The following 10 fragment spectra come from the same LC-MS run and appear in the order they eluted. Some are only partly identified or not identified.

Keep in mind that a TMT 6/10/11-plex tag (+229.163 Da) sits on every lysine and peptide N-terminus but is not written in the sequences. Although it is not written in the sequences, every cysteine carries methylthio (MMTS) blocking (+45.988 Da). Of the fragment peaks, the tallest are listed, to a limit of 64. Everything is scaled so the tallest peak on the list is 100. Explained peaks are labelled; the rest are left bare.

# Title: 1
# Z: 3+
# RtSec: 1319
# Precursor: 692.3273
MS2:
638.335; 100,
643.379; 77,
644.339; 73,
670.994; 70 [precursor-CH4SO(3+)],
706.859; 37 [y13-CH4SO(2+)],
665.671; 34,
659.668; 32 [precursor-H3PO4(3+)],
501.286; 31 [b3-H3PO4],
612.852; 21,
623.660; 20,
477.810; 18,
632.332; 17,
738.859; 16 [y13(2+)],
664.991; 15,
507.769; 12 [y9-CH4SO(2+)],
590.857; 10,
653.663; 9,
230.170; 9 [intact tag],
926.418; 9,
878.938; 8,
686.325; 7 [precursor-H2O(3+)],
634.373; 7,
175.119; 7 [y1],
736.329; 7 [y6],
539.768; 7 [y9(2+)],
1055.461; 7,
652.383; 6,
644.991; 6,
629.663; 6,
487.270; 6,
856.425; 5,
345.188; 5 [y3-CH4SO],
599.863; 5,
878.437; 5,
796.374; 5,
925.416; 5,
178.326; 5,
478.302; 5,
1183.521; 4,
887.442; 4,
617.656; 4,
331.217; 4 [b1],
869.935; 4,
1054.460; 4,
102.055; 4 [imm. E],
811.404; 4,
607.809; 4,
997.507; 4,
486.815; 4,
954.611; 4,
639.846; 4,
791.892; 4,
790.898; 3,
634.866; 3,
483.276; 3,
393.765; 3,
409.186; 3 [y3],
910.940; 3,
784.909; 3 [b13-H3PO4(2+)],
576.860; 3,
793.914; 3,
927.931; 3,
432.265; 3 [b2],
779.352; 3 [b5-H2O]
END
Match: TTS(+79.97)PTAESVRPTESM(+15.99)R
Conf.: probable, 90%

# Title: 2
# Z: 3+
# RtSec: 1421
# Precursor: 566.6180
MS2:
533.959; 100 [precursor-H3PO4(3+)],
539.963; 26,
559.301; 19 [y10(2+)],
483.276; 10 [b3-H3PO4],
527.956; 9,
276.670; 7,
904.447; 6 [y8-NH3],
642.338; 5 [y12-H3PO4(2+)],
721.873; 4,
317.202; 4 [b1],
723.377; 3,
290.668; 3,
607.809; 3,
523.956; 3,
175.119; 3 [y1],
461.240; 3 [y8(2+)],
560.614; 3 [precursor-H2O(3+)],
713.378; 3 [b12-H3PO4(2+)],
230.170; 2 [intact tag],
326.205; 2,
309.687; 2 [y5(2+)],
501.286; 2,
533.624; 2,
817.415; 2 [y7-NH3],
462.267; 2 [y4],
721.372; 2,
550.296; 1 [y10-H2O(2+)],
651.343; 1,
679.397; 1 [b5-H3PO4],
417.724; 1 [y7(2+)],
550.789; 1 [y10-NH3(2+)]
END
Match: SPS(+79.97)PVSSERSLSR
Conf.: probable, 95%

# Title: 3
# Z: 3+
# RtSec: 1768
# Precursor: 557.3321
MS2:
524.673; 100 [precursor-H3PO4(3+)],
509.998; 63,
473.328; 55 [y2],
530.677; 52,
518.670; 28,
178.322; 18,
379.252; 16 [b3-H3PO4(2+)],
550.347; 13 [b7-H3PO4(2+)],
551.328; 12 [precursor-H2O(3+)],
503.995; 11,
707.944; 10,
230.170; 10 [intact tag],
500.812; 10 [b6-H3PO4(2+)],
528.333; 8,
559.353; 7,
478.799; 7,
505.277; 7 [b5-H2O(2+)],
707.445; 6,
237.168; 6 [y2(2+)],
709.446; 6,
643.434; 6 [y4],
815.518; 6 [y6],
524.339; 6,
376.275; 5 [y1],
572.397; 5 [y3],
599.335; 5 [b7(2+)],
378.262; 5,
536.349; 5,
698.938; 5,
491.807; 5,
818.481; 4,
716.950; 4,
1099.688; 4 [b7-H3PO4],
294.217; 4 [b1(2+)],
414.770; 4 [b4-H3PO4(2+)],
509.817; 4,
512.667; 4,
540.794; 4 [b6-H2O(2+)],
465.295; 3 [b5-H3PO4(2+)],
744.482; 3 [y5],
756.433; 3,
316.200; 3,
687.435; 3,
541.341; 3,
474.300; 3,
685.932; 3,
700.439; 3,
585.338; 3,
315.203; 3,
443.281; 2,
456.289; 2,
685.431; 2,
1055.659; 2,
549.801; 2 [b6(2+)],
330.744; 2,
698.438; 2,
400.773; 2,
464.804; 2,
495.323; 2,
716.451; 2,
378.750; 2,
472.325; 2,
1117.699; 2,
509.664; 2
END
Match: KTS(+79.97)ATAVPK
Conf.: probable, 85%
Next best: KT(+79.97)SATAVPK - unlikely, 10%
The fragments leave the site open.

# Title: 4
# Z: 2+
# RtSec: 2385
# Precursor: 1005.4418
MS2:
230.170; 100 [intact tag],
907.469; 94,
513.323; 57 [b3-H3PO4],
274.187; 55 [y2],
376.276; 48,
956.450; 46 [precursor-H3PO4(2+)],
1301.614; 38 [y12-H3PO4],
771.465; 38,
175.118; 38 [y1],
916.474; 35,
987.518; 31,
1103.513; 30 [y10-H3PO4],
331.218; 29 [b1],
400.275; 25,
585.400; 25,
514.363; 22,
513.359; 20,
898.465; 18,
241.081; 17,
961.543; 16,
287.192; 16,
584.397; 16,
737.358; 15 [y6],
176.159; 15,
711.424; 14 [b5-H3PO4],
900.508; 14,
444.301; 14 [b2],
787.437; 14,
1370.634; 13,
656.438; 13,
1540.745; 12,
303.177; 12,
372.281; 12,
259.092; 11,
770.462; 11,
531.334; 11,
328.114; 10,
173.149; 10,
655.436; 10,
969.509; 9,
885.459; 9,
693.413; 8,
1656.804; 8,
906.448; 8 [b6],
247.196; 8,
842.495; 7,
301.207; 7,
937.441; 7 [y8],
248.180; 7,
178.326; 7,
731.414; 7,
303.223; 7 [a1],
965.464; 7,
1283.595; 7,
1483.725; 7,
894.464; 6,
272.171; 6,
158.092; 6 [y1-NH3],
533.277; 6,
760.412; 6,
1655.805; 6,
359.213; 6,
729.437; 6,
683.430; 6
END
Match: TLS(+79.97)PTPS(+79.97)AEGYQDVR
Conf.: likely, 80%
Next best: TLSPT(+79.97)PS(+79.97)AEGYQDVR - unlikely, 15%
The fragments leave the site open.

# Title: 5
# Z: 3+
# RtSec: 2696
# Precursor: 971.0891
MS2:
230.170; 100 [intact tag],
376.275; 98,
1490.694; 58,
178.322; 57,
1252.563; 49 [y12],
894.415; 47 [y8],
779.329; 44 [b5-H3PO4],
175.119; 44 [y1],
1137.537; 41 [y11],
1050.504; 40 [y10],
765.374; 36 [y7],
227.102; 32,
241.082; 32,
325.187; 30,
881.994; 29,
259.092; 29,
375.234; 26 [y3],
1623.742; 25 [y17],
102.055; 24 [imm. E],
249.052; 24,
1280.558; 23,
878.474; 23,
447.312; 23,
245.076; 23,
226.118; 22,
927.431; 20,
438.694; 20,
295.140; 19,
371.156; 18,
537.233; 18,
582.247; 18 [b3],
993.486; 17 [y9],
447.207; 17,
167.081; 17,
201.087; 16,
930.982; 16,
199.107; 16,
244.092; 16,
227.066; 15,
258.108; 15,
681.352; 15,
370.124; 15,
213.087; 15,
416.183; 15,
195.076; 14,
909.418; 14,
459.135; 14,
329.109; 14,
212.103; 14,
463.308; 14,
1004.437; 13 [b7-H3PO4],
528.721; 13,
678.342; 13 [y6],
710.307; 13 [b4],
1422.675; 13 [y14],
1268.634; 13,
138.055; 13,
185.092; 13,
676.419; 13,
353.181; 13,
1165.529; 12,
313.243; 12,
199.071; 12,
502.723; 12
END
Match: S(+79.97)ANQS(+79.97)PQSVGGSGIDSGVESTSDSLR
Conf.: confident, 99%

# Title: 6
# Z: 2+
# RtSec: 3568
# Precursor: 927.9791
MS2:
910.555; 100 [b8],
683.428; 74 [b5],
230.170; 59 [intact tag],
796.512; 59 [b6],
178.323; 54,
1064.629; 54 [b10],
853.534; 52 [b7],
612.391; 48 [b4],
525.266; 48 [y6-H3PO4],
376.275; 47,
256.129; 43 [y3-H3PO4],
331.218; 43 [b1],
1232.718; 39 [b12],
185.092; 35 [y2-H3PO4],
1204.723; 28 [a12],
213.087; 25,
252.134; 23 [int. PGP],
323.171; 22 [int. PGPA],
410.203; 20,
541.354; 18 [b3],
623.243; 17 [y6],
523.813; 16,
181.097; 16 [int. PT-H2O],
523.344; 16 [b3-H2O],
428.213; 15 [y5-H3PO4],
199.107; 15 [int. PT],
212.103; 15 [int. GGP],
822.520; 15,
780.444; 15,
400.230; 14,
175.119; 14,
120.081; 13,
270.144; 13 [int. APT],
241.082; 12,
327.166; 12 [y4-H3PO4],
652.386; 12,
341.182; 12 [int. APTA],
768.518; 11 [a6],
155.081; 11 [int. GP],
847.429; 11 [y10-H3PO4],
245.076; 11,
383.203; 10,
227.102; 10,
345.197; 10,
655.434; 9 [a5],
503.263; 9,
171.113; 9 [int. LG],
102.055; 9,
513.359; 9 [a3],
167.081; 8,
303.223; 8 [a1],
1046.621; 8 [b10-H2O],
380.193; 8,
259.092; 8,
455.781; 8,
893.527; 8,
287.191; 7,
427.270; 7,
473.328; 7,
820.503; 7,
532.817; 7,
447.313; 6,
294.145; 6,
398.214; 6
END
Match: TPLAALGGPGPAPTAAS(+79.97)P
Conf.: confident, 99%

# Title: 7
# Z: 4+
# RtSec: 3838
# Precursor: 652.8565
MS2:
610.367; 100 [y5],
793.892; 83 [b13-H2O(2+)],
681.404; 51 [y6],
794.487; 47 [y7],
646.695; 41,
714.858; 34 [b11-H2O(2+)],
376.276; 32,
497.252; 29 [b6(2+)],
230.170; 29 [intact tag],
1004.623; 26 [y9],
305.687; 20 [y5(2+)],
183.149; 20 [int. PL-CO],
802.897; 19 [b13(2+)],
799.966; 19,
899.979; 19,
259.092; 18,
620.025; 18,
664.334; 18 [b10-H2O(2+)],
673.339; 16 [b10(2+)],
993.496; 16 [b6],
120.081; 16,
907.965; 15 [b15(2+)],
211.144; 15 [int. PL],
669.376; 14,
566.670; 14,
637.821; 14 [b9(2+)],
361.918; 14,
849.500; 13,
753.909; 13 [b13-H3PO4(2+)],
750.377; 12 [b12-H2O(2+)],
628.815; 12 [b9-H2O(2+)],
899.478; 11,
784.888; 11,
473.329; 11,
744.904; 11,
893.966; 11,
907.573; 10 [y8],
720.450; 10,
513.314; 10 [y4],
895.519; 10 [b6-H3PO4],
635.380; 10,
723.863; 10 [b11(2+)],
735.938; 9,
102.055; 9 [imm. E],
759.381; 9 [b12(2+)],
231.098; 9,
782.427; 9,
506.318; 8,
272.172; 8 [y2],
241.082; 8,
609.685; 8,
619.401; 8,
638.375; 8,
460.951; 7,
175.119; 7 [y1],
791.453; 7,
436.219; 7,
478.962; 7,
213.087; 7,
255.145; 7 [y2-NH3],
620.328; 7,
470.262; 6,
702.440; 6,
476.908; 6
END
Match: TRS(+79.97)EPLPPSATASPLLAPLQPR
Conf.: likely, 70%
Next best: T(+79.97)RSEPLPPSATASPLLAPLQPR - unlikely, 30%
The fragments leave the site open.

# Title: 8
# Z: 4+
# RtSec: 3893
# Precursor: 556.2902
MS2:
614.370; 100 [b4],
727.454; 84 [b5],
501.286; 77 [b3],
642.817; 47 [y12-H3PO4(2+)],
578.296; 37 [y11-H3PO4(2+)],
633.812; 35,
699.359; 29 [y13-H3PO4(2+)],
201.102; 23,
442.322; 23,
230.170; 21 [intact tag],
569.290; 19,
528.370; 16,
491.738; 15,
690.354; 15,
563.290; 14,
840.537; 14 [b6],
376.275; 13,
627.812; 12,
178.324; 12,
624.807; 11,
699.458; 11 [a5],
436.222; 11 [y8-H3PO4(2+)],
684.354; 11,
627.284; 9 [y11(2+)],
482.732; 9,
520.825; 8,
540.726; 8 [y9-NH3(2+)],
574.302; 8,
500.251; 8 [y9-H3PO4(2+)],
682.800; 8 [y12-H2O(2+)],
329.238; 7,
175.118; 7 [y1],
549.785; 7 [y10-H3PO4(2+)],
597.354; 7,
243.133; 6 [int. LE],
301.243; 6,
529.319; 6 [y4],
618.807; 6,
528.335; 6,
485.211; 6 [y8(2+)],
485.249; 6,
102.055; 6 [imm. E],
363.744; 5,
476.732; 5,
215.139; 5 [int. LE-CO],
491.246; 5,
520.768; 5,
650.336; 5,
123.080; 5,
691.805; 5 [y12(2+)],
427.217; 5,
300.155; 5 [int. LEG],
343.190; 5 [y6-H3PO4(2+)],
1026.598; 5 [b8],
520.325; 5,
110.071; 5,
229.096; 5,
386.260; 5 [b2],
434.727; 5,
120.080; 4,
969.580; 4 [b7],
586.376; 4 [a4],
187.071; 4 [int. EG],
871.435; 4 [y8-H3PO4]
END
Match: GVDLLLEGVQGESS(+79.97)PTRR
Conf.: possible, 55%
Next best: GVDLLLEGVQGES(+79.97)SPTRR - unlikely, 35%
The fragments leave the site open.

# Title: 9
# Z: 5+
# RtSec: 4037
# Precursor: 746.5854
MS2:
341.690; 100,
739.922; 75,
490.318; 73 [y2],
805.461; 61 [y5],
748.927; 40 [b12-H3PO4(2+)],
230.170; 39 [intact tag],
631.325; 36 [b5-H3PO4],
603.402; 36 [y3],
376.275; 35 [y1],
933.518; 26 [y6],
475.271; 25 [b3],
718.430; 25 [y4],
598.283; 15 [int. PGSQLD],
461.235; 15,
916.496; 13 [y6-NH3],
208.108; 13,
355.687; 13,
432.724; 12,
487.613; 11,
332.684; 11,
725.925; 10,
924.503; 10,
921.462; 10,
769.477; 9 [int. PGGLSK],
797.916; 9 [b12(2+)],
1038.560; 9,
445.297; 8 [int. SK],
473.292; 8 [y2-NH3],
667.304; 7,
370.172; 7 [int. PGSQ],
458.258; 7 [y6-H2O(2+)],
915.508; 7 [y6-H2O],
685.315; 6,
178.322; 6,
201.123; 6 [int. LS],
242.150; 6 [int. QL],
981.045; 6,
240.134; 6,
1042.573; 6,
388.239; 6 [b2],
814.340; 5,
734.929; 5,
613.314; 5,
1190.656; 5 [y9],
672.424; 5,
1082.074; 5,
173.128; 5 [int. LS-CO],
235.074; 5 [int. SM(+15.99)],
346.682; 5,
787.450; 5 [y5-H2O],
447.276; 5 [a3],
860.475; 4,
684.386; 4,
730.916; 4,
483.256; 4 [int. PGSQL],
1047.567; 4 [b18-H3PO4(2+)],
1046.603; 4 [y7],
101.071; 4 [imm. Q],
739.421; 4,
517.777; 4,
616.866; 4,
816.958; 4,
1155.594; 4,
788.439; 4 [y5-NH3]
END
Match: TGSSS(+79.97)PPGGLSKPGSQLDSM(+15.99)LGSLQSDLNK
Conf.: possible, 60%
Next best: TGSS(+79.97)SPPGGLSKPGSQLDSM(+15.99)LGSLQSDLNK - unlikely, 25%
The fragments leave the site open.

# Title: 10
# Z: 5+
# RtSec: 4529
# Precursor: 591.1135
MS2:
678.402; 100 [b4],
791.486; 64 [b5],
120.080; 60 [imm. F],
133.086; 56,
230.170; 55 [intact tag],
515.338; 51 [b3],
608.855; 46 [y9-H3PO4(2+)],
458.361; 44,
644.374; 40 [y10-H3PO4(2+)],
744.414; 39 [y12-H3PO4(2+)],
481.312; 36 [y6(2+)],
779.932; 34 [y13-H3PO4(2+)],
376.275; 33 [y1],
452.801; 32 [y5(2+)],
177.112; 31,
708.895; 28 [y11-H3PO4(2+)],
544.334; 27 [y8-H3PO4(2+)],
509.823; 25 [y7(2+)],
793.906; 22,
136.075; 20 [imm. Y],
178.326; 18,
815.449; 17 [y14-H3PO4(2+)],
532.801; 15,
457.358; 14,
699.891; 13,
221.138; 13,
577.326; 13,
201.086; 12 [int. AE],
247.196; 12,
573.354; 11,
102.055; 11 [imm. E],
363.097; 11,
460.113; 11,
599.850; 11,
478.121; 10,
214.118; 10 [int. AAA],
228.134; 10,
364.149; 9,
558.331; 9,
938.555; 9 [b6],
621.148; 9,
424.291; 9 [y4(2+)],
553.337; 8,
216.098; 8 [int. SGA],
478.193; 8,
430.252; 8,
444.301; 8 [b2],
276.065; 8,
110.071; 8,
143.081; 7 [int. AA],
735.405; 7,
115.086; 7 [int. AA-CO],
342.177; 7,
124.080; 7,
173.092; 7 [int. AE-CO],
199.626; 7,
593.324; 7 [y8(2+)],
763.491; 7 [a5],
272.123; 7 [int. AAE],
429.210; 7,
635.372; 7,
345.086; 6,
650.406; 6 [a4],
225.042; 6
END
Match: TLAYLFSGAAAAAEAES(+79.97)GGGGGKK
Conf.: confident, 99%

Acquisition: Sampled organism(s): Mus musculus. Experimental condition: strain: C57BL/6J; material: quadriceps muscle; extract: TiO2 phosphopeptide enrichment (acetyl-lysine flow-through); sex: female; mixed groups: young, aged, aged + Corylin, pooled reference. The protease here was trypsin. Instrument = Orbitrap Fusion Lumos.